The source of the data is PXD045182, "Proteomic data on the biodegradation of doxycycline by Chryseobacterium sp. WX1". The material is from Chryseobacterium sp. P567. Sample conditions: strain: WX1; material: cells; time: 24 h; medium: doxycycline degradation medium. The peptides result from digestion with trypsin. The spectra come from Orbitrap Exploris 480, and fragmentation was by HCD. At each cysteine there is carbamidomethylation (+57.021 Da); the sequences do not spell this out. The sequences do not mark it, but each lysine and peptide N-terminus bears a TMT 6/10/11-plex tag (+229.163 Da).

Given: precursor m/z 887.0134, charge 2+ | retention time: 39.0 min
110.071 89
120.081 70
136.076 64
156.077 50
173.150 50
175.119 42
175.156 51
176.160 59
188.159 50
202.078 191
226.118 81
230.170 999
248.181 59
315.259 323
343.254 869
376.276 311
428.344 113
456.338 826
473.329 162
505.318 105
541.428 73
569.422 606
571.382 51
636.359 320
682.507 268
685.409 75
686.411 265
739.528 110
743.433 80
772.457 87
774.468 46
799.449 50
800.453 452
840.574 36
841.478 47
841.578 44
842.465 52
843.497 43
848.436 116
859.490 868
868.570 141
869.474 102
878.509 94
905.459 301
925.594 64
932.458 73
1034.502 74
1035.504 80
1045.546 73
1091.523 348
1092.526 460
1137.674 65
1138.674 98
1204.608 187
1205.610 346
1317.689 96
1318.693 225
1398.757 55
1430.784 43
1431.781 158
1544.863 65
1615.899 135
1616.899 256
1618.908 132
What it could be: {"LIIIGEGPDMEK": "near certain"}
Molecular formula: C74[13C]8H139N15[15N]2O23S; Calculated mass: 1772.0160 Da; Precursor mass error: -2.1 ppm; Cleavages seen: 10 of 11; Observed mass: 1772.012 Da; Residues whose order the peaks leave open: P8-D9
Ion assignments: 230.170 -> intact tag, 343.254 -> b1+, 456.338 -> b2+, 569.422 -> b3+, 1092.526 -> y8+ M+1, 1091.523 -> y8+, 315.259 -> a1+, 636.359 -> y3+, 376.276 -> y1+, 905.459 -> y6+, 682.507 -> b4+, 1204.608 -> y9+, 868.570 -> b6+, 848.436 -> y5+, 428.344 -> a2+, 739.528 -> b5+, 505.318 -> y2+, 1317.689 -> y10+, 878.509 -> precursor-NH3++, 1035.504 -> y7+ M+1, 1034.502 -> y7+, 541.428 -> a3+, 1137.674 -> b9+, 925.594 -> b7+, 1430.784 -> y11+, 840.574 -> a6+